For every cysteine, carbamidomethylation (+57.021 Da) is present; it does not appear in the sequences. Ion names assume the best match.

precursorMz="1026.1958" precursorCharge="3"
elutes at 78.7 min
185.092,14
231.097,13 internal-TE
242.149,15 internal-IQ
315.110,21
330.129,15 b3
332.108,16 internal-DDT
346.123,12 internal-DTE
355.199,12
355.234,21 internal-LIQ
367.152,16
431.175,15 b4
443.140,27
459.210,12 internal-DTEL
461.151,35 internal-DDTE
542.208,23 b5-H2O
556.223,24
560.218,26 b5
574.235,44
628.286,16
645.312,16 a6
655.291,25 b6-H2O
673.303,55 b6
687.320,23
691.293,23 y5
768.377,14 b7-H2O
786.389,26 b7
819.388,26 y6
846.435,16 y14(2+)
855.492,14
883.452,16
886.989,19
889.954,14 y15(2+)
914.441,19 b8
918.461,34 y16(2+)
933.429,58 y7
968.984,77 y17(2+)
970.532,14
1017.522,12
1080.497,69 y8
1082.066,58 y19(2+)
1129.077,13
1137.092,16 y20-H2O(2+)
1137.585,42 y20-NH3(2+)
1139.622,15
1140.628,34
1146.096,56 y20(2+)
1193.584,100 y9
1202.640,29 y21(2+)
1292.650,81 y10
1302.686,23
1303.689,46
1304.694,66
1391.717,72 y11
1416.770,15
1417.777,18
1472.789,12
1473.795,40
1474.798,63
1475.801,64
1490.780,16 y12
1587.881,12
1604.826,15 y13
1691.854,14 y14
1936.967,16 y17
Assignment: VDDTELIQLLTGSSNVVVLFNKNNCQR
Match confidence: 99%
Other candidates: -
Mods: only the fixed ones; Precursor error: -0.1 ppm; Matched intensity: 63%; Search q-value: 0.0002; Protein's organism: Drosophila melanogaster; Order not shown by the fragments: V1-D3, N23-R27

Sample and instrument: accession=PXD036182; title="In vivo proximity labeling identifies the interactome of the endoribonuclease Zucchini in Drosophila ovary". The sample was obtained from Drosophila melanogaster. Sample conditions: material: ovary; extract: streptavidin-enriched biotinylated peptides. Peptides were generated by digestion with trypsin. Fragmentation: HCD; instrument: Orbitrap Eclipse.